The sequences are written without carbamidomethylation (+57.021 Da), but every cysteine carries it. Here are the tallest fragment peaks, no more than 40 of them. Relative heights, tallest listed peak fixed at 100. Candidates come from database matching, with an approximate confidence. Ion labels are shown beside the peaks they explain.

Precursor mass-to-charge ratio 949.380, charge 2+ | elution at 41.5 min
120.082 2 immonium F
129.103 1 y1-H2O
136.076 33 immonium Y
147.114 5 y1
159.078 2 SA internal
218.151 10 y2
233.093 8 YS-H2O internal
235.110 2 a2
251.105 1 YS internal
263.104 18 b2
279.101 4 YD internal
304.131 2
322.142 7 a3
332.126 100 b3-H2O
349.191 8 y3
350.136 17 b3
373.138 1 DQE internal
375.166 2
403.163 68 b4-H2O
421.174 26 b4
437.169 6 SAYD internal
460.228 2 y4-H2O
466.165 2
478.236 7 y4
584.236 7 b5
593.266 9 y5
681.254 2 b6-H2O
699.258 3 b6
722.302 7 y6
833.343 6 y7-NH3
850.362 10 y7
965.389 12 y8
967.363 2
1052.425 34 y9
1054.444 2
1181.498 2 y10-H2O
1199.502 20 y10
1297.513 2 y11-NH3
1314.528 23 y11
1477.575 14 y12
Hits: {"[+42.0106]-GYSAYDFSDQEDEMAK": "very high"}
Modified residues: acetylation on the N-terminus
Molecular formula: C81H112N18O33S
Monoisotopic mass: 1896.7360 Da
Share of listed intensity explained: 98%
Protein match: Cathepsin O (CTSO, P43234)
Location: 218-233
Protein's organism: Homo sapiens
Observed mass: 1896.745 Da
Order taken from the database: G1-Y2

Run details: Source species: Homo sapiens. Protein cleavage by trypsin. Fragmentation mode: HCD.